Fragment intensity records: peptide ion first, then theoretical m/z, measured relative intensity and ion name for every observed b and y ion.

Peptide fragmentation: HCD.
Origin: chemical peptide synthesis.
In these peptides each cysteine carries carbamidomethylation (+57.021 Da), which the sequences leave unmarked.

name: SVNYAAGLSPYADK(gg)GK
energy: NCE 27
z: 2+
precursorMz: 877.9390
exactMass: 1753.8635
mz: [979.484, 1149.590, 892.452, 1220.627, 1291.664, 301.151, 1092.568, 464.214, 446.272, 535.251, 776.394, 561.299, 632.336, 187.108, 663.310, 1454.727, 606.288, 784.889, 204.134, 863.426, 727.867, 795.400, 1568.770, 147.113, 610.817, 1123.542]
relInt: [999, 949, 869, 829, 460, 370, 210, 190, 160, 140, 140, 110, 110, 90, 90, 90, 80, 70, 60, 60, 40, 40, 30, 20, 20, 10]
ion: ["y8", "y10", "y7", "y11", "y12", "b3", "y9", "b4", "y3", "b5", "b8", "y4", "y5", "b2", "b7", "y13", "b6", "y14(2+)", "y2", "b9", "y13(2+)", "y6", "y14", "y1", "y11(2+)", "b11"]

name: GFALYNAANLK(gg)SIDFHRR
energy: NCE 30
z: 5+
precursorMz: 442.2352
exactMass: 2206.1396
mz: [465.749, 276.134, 700.381, 586.818, 308.177, 643.360, 205.097, 735.900, 771.418, 615.347, 175.119, 365.691, 828.440, 389.218, 422.233, 467.257, 429.242, 490.936, 552.282, 514.615, 331.220, 737.362]
relInt: [999, 529, 460, 370, 340, 330, 320, 270, 210, 190, 150, 120, 100, 90, 80, 80, 70, 50, 50, 30, 20, 20]
ion: ["y7(2+)", "b3", "y10(2+)", "y8(2+)", "y4(2+)", "y9(2+)", "b2", "y11(2+)", "y12(2+)", "y4", "y1", "y5(2+)", "y13(2+)", "b4", "y6(2+)", "y10(3+)", "y9(3+)", "y11(3+)", "b5", "y12(3+)", "y2", "b7"]

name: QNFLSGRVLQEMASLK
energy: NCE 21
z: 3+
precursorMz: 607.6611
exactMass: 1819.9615
mz: [659.861, 616.345, 716.403, 789.937, 806.408, 243.109, 678.349, 390.177, 846.959, 549.307, 590.293]
relInt: [999, 440, 360, 360, 140, 100, 100, 80, 80, 40, 40]
ion: ["y12(2+)", "y11(2+)", "y13(2+)", "y14(2+)", "y7", "b2", "y6", "b3", "y15(2+)", "y5", "b5"]

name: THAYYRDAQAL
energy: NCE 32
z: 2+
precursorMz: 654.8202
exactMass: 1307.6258
mz: [1070.526, 239.114, 999.489, 310.151, 553.754, 604.296, 589.273, 836.426, 1106.501, 203.139, 673.363, 132.102, 473.214, 489.725, 978.443, 454.206, 907.406, 1177.538]
relInt: [999, 949, 390, 310, 260, 230, 140, 140, 60, 50, 50, 40, 40, 40, 40, 30, 20, 20]
ion: ["y9", "b2", "y8", "b3", "b9(2+)", "y10(2+)", "b10(2+)", "y7", "b9", "y2", "y6", "y1", "b4", "b8(2+)", "b8", "b7(2+)", "b7", "b10"]

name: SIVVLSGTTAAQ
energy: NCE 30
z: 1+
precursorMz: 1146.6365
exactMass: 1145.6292
mz: [399.260, 300.192, 512.344, 201.123, 218.114, 599.376, 635.299, 390.198, 147.076, 748.384, 289.151, 656.398, 548.267, 757.445, 929.530, 491.246]
relInt: [999, 969, 320, 270, 140, 140, 120, 100, 80, 80, 70, 70, 60, 60, 40, 30]
ion: ["b4", "b3", "b5", "b2", "y2", "b6", "y7", "y4", "y1", "y8", "y3", "b7", "y6", "b8", "b10", "y5"]

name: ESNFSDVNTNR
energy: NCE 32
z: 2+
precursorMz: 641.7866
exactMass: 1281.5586
mz: [805.380, 718.348, 504.252, 603.321, 952.448, 331.125, 175.119, 1066.491, 390.210, 217.082, 289.162, 478.193]
relInt: [999, 450, 400, 360, 250, 130, 110, 110, 100, 60, 60, 30]
ion: ["y7", "y6", "y4", "y5", "y8", "b3", "y1", "y9", "y3", "b2", "y2", "b4"]

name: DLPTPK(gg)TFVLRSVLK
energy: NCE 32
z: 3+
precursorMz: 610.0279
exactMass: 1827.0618
mz: [701.432, 800.483, 751.956, 147.113, 229.118, 1062.667, 260.197, 652.906, 715.482, 961.619, 602.398, 814.551, 1401.858, 1304.805]
relInt: [999, 490, 160, 60, 60, 50, 40, 30, 30, 30, 20, 20, 20, 10]
ion: ["y11(2+)", "y13(2+)", "y12(2+)", "y1", "b2", "y9", "y2", "y10(2+)", "y6", "y8", "y5", "y7", "y11", "y10"]

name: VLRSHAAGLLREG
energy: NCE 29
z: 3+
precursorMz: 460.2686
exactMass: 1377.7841
mz: [644.373, 297.180, 332.698, 715.410, 593.352, 368.217, 640.365, 474.267, 396.727, 786.447, 583.823, 587.351, 361.183, 453.269, 664.389, 792.448, 294.179, 358.208, 369.261, 393.727, 456.293, 213.160, 462.257, 505.773, 509.811]
relInt: [999, 989, 949, 769, 480, 460, 300, 270, 230, 210, 140, 120, 70, 70, 70, 40, 30, 30, 20, 20, 20, 10, 10, 10, 10]
ion: ["y6", "b5(2+)", "b6(2+)", "y7", "b5", "b7(2+)", "y12(2+)", "y4", "b8(2+)", "y8", "y11(2+)", "y5", "y3", "b9(2+)", "b6", "b8", "y5(2+)", "y7(2+)", "b3", "y8(2+)", "b4", "b2", "y9(2+)", "y10(2+)", "b10(2+)"]

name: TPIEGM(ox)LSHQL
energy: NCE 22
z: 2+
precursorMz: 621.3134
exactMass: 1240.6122
mz: [555.766, 570.790, 930.435, 801.392, 522.263, 441.234, 1043.519, 312.192, 982.466, 260.160, 397.219, 199.108, 484.251, 498.256]
relInt: [999, 909, 589, 490, 480, 350, 330, 240, 220, 210, 190, 170, 140, 120]
ion: ["b10(2+)", "y10(2+)", "y8", "y7", "y9(2+)", "b4", "y9", "b3", "b9", "y2", "y3", "b2", "y4", "b5"]